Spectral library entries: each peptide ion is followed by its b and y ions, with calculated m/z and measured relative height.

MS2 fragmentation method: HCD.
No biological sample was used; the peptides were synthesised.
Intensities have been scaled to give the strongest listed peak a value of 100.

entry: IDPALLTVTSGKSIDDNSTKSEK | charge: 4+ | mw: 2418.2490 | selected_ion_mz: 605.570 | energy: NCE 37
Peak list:
#1 147.113[50.8] [y1]
#2 229.118[75.2] [b2]
#3 276.155[8.1] [y2]
#4 326.171[14.7] [b3]
#5 363.187[52.1] [y3]
#6 397.206[35.4] [y7(2+)]
#7 397.208[35.4] [b4]
#8 454.720[8.7] [y8(2+)]
#9 491.282[24.8] [y4]
#10 499.246[8.4] [y14(3+)]
#11 510.292[13.1] [b5]
#12 592.330[29.2] [y5]
#13 599.634[6.1] [y17(3+)]
#14 612.291[14.7] [y11(2+)]
#15 676.339[16.3] [y12(2+)]
#16 679.362[28.2] [y6]
#17 704.849[21.7] [y13(2+)]
#18 724.424[6.0] [b7]
#19 748.365[58.7] [y14(2+)]
#20 756.419[7.7] [b15(2+)]
#21 793.405[38.6] [y7]
#22 798.889[100.0] [y15(2+)]
#23 848.423[34.7] [y16(2+)]
#24 898.947[77.1] [y17(2+)]
#25 908.432[34.5] [y8]
#26 955.489[32.3] [y18(2+)]
#27 1012.031[18.0] [y19(2+)]
#28 1023.459[51.2] [y9]
#29 1136.543[26.1] [y10]
#30 1223.575[65.4] [y11]
#31 1351.670[6.7] [y12]
#32 1408.691[12.0] [y13]
#33 1495.724[9.9] [y14]
#34 1596.771[7.9] [y15]
$$$$

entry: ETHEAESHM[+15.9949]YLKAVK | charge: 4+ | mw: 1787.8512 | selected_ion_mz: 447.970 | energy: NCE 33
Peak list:
#1 147.113[100.0] [y1]
#2 159.113[9.7] [y3(2+)]
#3 223.160[6.5] [y4(2+)]
#4 231.098[7.2] [b2]
#5 246.181[36.5] [y2]
#6 279.702[3.2] [y5(2+)]
#7 317.218[79.6] [y3]
#8 335.857[16.5] [y8(3+)]
#9 361.234[4.7] [y6(2+)]
#10 364.867[26.7] [y9(3+)]
#11 368.156[14.4] [b3]
#12 431.560[6.3] [y11(3+)]
#13 434.752[14.7] [y7(2+)]
#14 445.313[44.6] [y4]
#15 461.188[12.3] [b8(2+)]
#16 497.199[7.5] [b4]
#17 503.281[23.3] [y8(2+)]
#18 520.261[19.4] [y13(3+)]
#19 534.706[11.7] [b9(2+)]
#20 546.797[27.3] [y9(2+)]
#21 553.943[4.4] [y14(3+)]
#22 558.397[18.7] [y5]
#23 568.236[11.7] [b5]
#24 611.318[4.6] [y10(2+)]
#25 646.837[6.2] [y11(2+)]
#26 697.279[4.8] [b6]
#27 711.358[6.5] [y12(2+)]
#28 721.461[17.6] [y6]
#29 868.496[8.4] [y7]
$$$$

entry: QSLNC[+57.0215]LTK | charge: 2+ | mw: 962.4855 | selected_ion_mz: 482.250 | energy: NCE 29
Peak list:
#1 147.113[46.1] [y1]
#2 216.098[11.9] [b2]
#3 248.160[70.6] [y2]
#4 318.163[2.6] [y5(2+)]
#5 361.245[20.5] [y3]
#6 374.705[14.5] [y6(2+)]
#7 443.225[9.4] [b4]
#8 521.275[58.3] [y4]
#9 635.318[100.0] [y5]
#10 748.402[51.6] [y6]
#11 835.434[38.1] [y7]
$$$$

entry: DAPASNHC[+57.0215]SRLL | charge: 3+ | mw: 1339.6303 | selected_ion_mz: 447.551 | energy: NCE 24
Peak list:
#1 132.102[4.9] [y1]
#2 187.071[11.6] [b2]
#3 324.679[1.4] [y5(2+)]
#4 393.208[2.2] [y6(2+)]
#5 450.229[1.6] [y7(2+)]
#6 488.319[1.7] [y4]
#7 493.745[9.2] [y8(2+)]
#8 529.264[19.7] [y9(2+)]
#9 577.790[100.0] [y10(2+)]
#10 648.350[3.1] [y5]
#11 785.409[1.2] [y6]
$$$$

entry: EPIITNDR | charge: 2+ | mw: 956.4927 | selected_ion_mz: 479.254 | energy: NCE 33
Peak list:
#1 175.119[17.7] [y1]
#2 227.103[4.1] [b2]
#3 309.664[2.9] [y5(2+)]
#4 404.189[14.5] [y3]
#5 414.732[3.9] [y7(2+)]
#6 505.237[100.0] [y4]
#7 618.321[56.0] [y5]
#8 731.405[25.1] [y6]
$$$$

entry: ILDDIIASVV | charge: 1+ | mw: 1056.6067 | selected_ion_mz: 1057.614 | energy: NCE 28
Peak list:
#1 217.155[2.1] [y2]
#2 227.175[13.2] [b2]
#3 304.187[2.3] [y3]
#4 342.202[27.0] [b3]
#5 457.229[100.0] [b4]
#6 488.308[4.6] [y5]
#7 570.313[84.1] [b5]
#8 683.397[26.7] [b6]
#9 754.435[16.1] [b7]
#10 841.467[7.2] [b8]
#11 940.535[3.9] [b9]
$$$$